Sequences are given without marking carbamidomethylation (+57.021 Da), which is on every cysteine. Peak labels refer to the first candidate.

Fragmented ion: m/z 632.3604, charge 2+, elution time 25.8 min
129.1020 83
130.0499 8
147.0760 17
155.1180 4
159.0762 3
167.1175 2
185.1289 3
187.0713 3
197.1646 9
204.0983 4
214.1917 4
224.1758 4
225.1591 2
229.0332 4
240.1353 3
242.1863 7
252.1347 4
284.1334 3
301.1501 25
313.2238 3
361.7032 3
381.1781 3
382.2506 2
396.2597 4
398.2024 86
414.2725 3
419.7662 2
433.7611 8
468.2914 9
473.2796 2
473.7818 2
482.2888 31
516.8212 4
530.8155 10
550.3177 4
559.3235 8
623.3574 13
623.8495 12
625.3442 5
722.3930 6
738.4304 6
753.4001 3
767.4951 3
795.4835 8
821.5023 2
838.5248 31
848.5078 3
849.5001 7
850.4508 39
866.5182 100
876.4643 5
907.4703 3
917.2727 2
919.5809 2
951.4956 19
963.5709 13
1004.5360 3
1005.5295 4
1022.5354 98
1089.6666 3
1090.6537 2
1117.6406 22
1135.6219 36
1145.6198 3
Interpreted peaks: y(1) (147.0760); y(2) (204.0983); y(3) (301.1501); y(4) (398.2024); y(8) (753.4001); y(9) (850.4508); y(10) (951.4956); y(11) (1022.5354); y(12) (1135.6219); b(2) (242.1863); b(3) (313.2238); b(4) (414.2725); b(8) (795.4835); b(9) (866.5182); b(9)²⁺ (433.7611); b(10) (963.5709); b(10)²⁺ (482.2888); b(11)²⁺ (530.8155); b(12) (1117.6406); b(12)²⁺ (559.3235); y(1)-NH3 (130.0499); y(2)-NH3 (187.0713); y(4)-NH3 (381.1781); y(11)-H2O (1004.5360); b(2)-H2O (224.1758); b(2)-NH3 (225.1591); b(4)-H2O (396.2597); b(9)-H2O (848.5078); b(9)-NH3 (849.5001); b(10)-H2O²⁺ (473.2796); b(10)-NH3²⁺ (473.7818); b(12)-H2O²⁺ (550.3177); a(2) (214.1917); a(9) (838.5248); parent-H2O²⁺ (623.3574); parent-NH3²⁺ (623.8495); int IA (185.1289); int AAP (240.1353); int PPG (252.1347)
Candidates, best first:
  KIATPRGAAPPGQ [99%]
Elemental formula: C55H94N18O16 | Calculated monoisotopic mass: 1262.7095 Da | Error: -2.6 ppm | Explained intensity: 79% | Source protein: Microtubule-associated protein tau (MAPT, P10636) | Residues: 467-479

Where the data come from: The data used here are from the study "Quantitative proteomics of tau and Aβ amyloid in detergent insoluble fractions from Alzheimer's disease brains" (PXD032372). Taxon: Homo sapiens. Sample details: material: frontal cortex; clinical group: Alzheimer's disease. The peptides result from digestion with Lys-N. Run on Orbitrap Eclipse, fragmented with HCD.